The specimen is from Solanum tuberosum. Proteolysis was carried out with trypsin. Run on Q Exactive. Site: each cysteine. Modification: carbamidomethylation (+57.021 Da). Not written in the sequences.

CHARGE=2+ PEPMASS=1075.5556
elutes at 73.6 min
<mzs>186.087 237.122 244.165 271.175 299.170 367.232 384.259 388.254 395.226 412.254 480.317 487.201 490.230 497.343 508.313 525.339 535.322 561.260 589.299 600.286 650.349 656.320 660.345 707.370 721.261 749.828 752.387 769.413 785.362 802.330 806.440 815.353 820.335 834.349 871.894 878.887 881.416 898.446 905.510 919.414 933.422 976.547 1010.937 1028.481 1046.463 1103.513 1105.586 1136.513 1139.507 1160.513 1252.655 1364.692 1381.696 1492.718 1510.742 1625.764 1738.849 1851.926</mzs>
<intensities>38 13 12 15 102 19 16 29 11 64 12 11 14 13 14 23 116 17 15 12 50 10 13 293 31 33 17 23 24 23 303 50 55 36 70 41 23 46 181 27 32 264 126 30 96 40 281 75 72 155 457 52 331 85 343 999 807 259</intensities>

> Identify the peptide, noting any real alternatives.
ANILLDEEFEAVVGDFGLAK
Conf.: 99%

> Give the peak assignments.
186.087 b2, 271.175 a3, 299.170 b3, 384.259 a4, 388.254 y4, 395.226 b4-NH3, 412.254 b4, 487.201 int(LDEE), 497.343 a5, 508.313 b5-NH3, 525.339 b5, 535.322 y5, 650.349 y6, 707.370 y7, 752.387 b7-NH3, 769.413 b7, 806.440 y8, 881.416 b8-NH3, 898.446 b8, 905.510 y9, 976.547 y10, 1028.481 b9-NH3, 1105.586 y11, 1252.655 y12, 1381.696 y13, 1492.718 y14-H2O, 1510.742 y14, 1625.764 y15, 1738.849 y16, 1851.926 y17

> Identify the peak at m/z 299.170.
Ion: b3. m/z: 299.170. Corresponds to the first 3 residues (ANI), charge 1+.